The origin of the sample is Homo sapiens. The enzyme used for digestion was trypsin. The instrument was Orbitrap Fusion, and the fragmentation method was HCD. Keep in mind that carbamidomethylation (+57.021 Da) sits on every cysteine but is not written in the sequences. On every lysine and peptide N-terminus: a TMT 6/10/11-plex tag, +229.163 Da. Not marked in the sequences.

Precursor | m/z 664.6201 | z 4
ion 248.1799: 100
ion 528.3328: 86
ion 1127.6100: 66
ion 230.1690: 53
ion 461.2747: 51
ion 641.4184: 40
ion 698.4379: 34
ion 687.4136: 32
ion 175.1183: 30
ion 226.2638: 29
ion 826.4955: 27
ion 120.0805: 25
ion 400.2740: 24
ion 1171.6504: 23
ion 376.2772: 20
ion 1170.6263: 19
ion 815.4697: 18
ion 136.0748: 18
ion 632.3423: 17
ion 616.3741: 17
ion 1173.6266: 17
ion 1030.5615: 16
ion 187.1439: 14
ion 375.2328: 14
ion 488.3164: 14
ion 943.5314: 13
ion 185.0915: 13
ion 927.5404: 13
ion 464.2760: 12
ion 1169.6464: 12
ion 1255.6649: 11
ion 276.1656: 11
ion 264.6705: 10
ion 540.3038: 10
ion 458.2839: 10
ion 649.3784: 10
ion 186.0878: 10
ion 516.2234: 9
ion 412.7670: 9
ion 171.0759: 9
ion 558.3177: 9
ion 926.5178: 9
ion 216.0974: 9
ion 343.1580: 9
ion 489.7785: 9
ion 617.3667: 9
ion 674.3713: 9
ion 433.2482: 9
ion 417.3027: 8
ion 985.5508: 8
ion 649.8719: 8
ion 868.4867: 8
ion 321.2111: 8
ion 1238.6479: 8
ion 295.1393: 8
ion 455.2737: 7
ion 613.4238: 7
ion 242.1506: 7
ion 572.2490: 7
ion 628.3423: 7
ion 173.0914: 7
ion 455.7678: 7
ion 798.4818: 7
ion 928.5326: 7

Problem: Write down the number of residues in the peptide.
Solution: Number of residues: 23.

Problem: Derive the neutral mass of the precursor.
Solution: By the relation M = (m/z − 1.00728) × 4, M is 2654.451 Da.

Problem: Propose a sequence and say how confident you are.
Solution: GLQLGQTSTATIQPSQQAQIVTR
How sure: 99%
Lower-ranked matches: none in contention

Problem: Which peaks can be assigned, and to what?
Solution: 173.0914 -> int(TA), 175.1183 -> y1, 185.0915 -> int(PS), 186.0878 -> int(GQ), 216.0974 -> int(SQ), 230.1690 -> tag ion, 242.1506 -> int(LQ), 276.1656 -> y2, 375.2328 -> y3, 400.2740 -> b2, 488.3164 -> y4, 528.3328 -> b3, 613.4238 -> a4, 616.3741 -> y5, 628.3423 -> y11^2+, 641.4184 -> b4, 687.4136 -> y6, 698.4379 -> b5, 815.4697 -> y7, 826.4955 -> b6, 927.5404 -> b7, 943.5314 -> y8, 1030.5615 -> y9, 1127.6100 -> y10, 1169.6464 -> b10-NH3, 1238.6479 -> y11-NH3, 1255.6649 -> y11

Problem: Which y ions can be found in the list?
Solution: y1, y2, y3, y4, y5, y6, y7, y8, y9, y10 and y11.

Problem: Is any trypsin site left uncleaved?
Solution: Count: 0.

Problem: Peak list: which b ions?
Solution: b2, b3, b4, b5, b6 and b7.